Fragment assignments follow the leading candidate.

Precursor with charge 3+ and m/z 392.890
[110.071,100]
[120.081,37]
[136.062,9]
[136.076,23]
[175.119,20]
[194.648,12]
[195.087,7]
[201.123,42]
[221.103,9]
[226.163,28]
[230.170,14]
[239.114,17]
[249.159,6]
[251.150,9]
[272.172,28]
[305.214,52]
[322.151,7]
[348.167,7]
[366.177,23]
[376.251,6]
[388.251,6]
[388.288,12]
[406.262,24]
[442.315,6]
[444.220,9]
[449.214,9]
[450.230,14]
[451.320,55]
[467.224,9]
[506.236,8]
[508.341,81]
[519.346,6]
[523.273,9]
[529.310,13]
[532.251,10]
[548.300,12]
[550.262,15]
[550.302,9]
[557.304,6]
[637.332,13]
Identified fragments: {"110.071": "imm H", "201.123": "a2", "221.103": "int(HT-H2O)", "226.163": "y1^2+", "239.114": "int(HT)", "251.150": "int(IH)", "305.214": "tag ion", "348.167": "b3-H2O", "366.177": "b3", "449.214": "b4-H2O", "451.320": "y1", "467.224": "b4", "508.341": "y2", "550.262": "b5-H2O"}
Plausible peptides:
  DIHTTTGK(+304.21), probability 0.95
PTMs: a TMTpro tag on K8 | Formula: C44[13C]7H86N12[15N]2O17 | Intensity explained: 58% | Bond coverage: 4 of 7 | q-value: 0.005 | Order taken from the database: D1-H3

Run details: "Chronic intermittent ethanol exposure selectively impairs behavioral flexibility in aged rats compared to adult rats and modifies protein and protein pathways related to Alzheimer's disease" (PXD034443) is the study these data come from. The biological source of the sample is Rattus norvegicus. Sample details: material: hippocampus; time: young adult (8 weeks old at start); extract: phosphopeptide enrichment; tmt mix: ethanol gavage and water gavage rats; fraction: 10. The digesting enzyme was trypsin. The instrument used was Q Exactive HF.